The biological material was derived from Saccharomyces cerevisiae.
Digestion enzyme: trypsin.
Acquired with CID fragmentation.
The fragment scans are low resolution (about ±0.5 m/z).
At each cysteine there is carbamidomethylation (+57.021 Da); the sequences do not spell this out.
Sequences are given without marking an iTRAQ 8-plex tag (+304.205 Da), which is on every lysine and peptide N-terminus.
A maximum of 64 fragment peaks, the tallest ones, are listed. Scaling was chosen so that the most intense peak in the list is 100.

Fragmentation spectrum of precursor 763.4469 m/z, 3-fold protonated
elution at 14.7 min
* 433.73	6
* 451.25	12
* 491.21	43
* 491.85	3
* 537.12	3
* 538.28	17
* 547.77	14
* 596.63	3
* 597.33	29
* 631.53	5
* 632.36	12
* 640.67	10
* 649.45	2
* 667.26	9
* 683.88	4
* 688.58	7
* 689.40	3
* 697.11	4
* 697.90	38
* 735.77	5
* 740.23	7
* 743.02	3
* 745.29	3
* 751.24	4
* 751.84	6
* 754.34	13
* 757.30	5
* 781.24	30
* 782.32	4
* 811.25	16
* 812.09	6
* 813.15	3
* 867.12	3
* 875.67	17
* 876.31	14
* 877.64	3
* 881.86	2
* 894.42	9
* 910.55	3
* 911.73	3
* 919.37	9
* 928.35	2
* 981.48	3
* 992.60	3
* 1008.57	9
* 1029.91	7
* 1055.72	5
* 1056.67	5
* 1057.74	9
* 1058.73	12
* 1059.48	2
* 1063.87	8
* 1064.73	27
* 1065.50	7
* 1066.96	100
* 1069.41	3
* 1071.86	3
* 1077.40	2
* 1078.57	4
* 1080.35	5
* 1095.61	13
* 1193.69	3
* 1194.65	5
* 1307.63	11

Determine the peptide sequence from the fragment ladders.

Precursor record: m/z 763.4469 | charge 3+ | neutral mass 2287.319 Da.

y series, C-terminal residue first, counted from water plus a proton (19.018):
y1 451.25: +432.23 = K(+304.21)
y2 538.28: +87.03 = S
y3 667.26: +128.98 = E
y4 781.24: +113.98 = N
y5 894.42: +113.18 = L/I
y6 1008.57: +114.15 = N
y7 1095.61: +87.04 = S
y8 1194.65: +99.04 = V
y9 1307.63: +112.98 = L/I
Taking the last y ion from MH+ leaves 980.70 = a gap of unknown composition

b series, reading in from the N-terminus, initial value a proton (1.007):
b ion 981.48: +980.47 = a gap of unknown composition
b ion 1193.69: +212.21 = possibly D + P, or L/I + V

Sequence with mass gaps: [gap 980.47]LVSNLNESK. L is written for L/I.

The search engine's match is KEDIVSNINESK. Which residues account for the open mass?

[+304.2054]-K[+304.2054]ED accounts for the 980.47 gap (calc. 980.575).
The peptide's calculated mass is 2287.315 Da.

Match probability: 0.99
Marked peaks:
491.21: b3^2
697.90: b7^2
781.24: y4
597.33: b5^2
538.28: y2
875.67: b10^2
811.25: b9^2
547.77: b4^2
1095.61: y7
754.34: b8^2
632.36: b6-17^2 or b6-18^2
451.25: y1
1307.63: y9
640.67: b6^2
667.26: y3
919.37: b11^2
894.42: y5
1008.57: y6
433.73: b2^2
1194.65: y8
782.32: y4 iso1
981.48: b3
1193.69: b5